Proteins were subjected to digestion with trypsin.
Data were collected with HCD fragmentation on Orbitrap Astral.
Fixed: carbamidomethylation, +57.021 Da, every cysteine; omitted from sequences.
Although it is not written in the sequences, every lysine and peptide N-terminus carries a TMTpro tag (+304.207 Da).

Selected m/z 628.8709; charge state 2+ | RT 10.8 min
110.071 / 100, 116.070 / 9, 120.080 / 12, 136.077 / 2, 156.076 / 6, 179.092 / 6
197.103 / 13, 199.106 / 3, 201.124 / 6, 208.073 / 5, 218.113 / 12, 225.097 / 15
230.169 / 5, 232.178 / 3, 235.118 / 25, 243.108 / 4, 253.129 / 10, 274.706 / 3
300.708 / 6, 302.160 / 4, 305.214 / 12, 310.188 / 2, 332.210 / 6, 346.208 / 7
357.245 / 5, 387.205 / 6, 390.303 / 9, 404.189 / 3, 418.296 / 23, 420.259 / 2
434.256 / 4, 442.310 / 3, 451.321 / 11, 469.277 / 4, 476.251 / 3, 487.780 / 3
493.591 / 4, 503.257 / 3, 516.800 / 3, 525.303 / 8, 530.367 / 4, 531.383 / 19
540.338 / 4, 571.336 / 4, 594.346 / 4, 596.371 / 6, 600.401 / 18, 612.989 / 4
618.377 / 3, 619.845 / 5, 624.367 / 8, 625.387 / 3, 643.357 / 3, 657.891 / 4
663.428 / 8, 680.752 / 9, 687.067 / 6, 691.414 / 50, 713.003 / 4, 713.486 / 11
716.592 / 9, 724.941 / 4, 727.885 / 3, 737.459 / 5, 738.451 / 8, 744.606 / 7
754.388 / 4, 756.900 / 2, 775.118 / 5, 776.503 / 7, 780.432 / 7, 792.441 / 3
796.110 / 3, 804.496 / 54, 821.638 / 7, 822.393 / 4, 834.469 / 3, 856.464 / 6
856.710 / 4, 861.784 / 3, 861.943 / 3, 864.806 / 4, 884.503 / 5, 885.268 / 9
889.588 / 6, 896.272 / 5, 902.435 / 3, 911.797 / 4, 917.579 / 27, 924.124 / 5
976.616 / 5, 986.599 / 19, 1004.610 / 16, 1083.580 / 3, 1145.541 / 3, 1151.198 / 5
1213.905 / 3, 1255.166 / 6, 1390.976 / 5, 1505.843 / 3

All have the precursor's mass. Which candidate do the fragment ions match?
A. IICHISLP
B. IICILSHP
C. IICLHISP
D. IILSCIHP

B, IICILSHP. In terms of matched b and y ions, the counts are 5 for A, 9 for B, 6 for C and 6 for D.

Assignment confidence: near certain, 99%
Annotated peaks: 110.071 = imm H; 804.496 = b4; 691.414 = b3; 917.579 = b5; 235.118 = y2-H2O; 418.296 = b1; 531.383 = b2; 986.599 = b6-H2O; 1004.610 = b6; 225.097 = internal SH; 197.103 = internal SH-CO; 305.214 = cleaved tag; 253.129 = y2; 116.070 = y1; 390.303 = a1; 663.428 = a3; 776.503 = a4; 201.124 = internal LS; 889.588 = a5; 387.205 = internal ICI; 976.616 = a6; 571.336 = b7^2+